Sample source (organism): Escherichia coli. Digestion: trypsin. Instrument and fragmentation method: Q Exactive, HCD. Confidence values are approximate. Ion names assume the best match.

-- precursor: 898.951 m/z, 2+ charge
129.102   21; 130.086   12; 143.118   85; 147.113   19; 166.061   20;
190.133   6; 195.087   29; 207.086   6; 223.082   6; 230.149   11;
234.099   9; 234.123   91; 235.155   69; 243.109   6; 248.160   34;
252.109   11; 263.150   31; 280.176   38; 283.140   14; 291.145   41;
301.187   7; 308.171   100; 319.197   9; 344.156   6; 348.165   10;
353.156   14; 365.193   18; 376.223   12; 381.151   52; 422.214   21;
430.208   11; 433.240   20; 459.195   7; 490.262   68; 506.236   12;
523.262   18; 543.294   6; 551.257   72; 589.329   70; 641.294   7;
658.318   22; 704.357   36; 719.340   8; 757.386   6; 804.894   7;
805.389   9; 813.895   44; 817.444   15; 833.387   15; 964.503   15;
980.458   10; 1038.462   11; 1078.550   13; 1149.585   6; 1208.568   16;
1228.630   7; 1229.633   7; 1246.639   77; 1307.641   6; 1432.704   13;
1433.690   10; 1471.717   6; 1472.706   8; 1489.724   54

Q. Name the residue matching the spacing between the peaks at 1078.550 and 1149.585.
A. They sit 71.035 apart, and that matches alanine (A) (residue mass 71.037).

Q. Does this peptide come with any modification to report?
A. Yes, this peptide carries carbamidomethylation on the N-terminus.

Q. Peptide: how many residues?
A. 18 residues long.

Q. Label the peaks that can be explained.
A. 147.113 = y1 +K; 248.160 = y2 +T; 319.197 = y3 +A; 433.240 = y5 +GG; 490.262 = y6 +G; 589.329 = y7 +V; 704.357 = y8 +D; 817.444 = y9 +L; 964.503 = y10 +F; 1078.550 = y11 +N; 1149.585 = y12 +A; 1246.639 = y13 +P; 1432.704 = y15 +GE; 1489.724 = y16 +G; 813.895 = y17(2+) +H; 308.171 = b2 +[+57.0215]-LH; 365.193 = b3 +G; 422.214 = b4 +G; 551.257 = b5 +E; 719.340 = b7 +PA; 833.387 = b8 +N; 980.458 = b9 +F; 1208.568 = b11 +LD; 1307.641 = b12 +V; 129.102 = y1-18; 130.086 = y1-17; 230.149 = y2-18; 301.187 = y3-18; 1228.630 = y13-18; 1471.717 = y16-18; 1472.706 = y16-17; 804.894 = y17-18(2+); 805.389 = y17-17(2+); 143.118 = a1; 280.176 = a2; 523.262 = a5; 195.087 = int HG; 243.109 = int GGGA; 252.109 = int HGG; 283.140 = int PAN; 381.151 = int HGGE; 430.208 = int PANF; 543.294 = int PANFL; 658.318 = int PANFLD; 1229.633 = y13-18+i

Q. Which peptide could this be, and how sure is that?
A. [+57.0215]-LHGGEPANFLDVGGGATK, probability 85%

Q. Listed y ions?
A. y1, y2, y3, y5, y6, y7, y8, y9, y10, y11, y12, y13, y15, y16 and y17.